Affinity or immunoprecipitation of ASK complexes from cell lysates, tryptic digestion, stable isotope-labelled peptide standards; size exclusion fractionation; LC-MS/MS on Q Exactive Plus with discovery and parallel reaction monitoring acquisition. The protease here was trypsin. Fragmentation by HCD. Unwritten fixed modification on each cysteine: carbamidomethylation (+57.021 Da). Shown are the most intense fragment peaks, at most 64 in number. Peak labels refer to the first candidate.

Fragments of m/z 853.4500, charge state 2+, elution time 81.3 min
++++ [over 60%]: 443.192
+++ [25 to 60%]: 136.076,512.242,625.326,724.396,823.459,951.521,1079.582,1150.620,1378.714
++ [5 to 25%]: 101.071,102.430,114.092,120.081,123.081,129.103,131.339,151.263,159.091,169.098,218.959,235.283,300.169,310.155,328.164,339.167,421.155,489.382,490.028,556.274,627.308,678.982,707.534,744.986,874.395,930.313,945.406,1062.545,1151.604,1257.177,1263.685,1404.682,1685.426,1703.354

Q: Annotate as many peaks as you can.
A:
512.242,y4
625.326,y5 +L
724.396,y6 +V
823.459,y7 +V
951.521,y8 +Q
1079.582,y9 +Q
1150.620,y10 +A
1263.685,y11 +L
1378.714,y12 +D
328.164,b2 +[Acetyl]-VW
443.192,b3 +D
556.274,b4 +L
627.308,b5 +A
1062.545,y9-NH3
310.155,b2-H2O
114.092,a1
300.169,a2
101.071,Q immonium
136.076,Y immonium
159.091,W immonium

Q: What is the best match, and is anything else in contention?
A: [Acetyl]-VWDLAQQVVLSSYR
Match confidence: 99%